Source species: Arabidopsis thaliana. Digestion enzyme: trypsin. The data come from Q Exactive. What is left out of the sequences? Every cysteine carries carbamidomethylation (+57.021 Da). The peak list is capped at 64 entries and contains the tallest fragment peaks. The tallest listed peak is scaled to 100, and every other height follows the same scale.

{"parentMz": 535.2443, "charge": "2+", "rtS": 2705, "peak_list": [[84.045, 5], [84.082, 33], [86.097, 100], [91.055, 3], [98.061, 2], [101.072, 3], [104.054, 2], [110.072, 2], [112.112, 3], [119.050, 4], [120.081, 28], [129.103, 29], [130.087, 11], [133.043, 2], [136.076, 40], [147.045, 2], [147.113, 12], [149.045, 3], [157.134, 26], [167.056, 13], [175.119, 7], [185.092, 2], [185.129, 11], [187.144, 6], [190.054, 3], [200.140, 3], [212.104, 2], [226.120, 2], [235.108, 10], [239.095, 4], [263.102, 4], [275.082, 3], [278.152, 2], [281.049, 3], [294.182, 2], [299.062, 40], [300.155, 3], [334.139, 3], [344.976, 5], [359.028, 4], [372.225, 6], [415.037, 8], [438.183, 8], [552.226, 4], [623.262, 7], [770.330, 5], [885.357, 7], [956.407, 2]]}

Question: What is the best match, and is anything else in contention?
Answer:
1. LADFANCMK [99%]

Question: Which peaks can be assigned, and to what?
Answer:
86.097  imm. L/I
84.082  imm. K-NH3
129.103  y1-H2O
120.081  imm. F
157.134  a2
147.113  y1
185.129  b2
130.087  y1-NH3
235.108  int(DF-CO)
438.183  y3
885.357  y7
623.262  y5
770.330  y6
263.102  int(DF)
552.226  y4
334.139  int(ADF)
300.155  b3
275.082  int(NC)
278.152  y2
104.054  imm. M
133.043  imm. C(cam)

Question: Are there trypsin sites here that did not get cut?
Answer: Zero.

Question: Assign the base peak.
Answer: The signal at m/z 86.097 corresponds to imm. L/I, namely the immonium ion of leucine or isoleucine.